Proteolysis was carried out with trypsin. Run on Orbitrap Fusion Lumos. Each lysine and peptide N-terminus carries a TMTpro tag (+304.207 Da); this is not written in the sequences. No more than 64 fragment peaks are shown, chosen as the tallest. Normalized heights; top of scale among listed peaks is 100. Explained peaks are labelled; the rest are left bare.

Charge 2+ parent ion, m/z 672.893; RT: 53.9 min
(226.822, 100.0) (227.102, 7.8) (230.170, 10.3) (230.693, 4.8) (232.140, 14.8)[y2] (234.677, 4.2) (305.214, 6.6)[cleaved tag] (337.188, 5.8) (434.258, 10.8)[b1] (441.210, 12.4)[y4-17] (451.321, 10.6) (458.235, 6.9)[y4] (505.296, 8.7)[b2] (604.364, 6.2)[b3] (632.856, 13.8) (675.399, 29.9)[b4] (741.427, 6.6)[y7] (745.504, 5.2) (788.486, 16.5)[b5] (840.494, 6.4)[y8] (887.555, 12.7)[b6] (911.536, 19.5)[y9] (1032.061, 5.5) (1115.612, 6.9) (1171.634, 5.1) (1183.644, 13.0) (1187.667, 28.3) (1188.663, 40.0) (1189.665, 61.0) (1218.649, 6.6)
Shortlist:
1) EAVAIVPEGR: 99%
Formula: C53[13C]7H102N14[15N]2O18
Theoretical neutral mass: 1343.7734 Da
Intensity explained: 32%
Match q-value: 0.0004
Order taken from the database: P7-E8, G9-R10